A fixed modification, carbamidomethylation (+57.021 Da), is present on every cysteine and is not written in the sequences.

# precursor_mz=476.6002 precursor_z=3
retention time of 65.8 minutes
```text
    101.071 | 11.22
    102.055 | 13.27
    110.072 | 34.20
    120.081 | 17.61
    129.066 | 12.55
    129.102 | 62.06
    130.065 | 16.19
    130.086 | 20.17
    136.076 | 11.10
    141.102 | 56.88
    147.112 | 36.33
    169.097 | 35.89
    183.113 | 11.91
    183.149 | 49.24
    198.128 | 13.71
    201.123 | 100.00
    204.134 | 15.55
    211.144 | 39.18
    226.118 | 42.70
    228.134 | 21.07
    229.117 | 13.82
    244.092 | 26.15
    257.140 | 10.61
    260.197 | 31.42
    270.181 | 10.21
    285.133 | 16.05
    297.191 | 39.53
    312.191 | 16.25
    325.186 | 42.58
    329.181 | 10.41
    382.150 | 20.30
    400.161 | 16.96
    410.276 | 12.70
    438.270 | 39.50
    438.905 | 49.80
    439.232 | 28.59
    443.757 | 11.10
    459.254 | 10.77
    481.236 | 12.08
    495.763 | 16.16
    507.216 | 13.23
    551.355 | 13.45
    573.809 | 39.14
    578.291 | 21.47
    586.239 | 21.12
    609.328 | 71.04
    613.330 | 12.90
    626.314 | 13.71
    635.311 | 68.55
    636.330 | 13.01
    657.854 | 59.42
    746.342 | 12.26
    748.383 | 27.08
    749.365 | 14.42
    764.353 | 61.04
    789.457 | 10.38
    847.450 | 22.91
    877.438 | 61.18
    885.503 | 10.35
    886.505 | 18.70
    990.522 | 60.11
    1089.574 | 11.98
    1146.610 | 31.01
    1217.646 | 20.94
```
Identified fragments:
147.112,y1 +K
204.134,y2 +G
459.254,y5 +PGT
613.330,y7 +GP
764.353,y8 +E[+21.9819]
877.438,y9 +L
990.522,y10 +L
495.763,y10 2+
1146.610,y12 +GV
573.809,y12 2+
1217.646,y13 +A
609.328,y13 2+
657.854,y14 2+ +P
438.905,y14 3+
211.144,b2 +IP
438.270,b5 +AGV
551.355,b6 +L
129.102,y1-H2O
130.086,y1-NH3
746.342,y8-H2O
183.149,a2
410.276,a5
101.071,int AG-CO
129.066,int AG
141.102,int PA-CO
169.097,int PA
226.118,int PAG
228.134,int AGV
270.181,int GVL
325.186,int PAGV
Assignment: IPAGVLLEGPPGTGK plus a sodium ion in place of a proton (+21.982 Da), site not determined (prob. 90%)
Protein's organism: Streptococcus mutans
Observed mass: 1426.779 Da

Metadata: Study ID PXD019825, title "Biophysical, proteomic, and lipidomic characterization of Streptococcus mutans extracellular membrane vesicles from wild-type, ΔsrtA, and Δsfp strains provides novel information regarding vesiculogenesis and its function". The sample originates from Streptococcus mutans serotype C. The sample: material: cytoplasmic membrane; medium: Terleckyj defined medium; genotype: wild type. Protease used: trypsin. Tandem mass spectra were obtained on Q Exactive HF.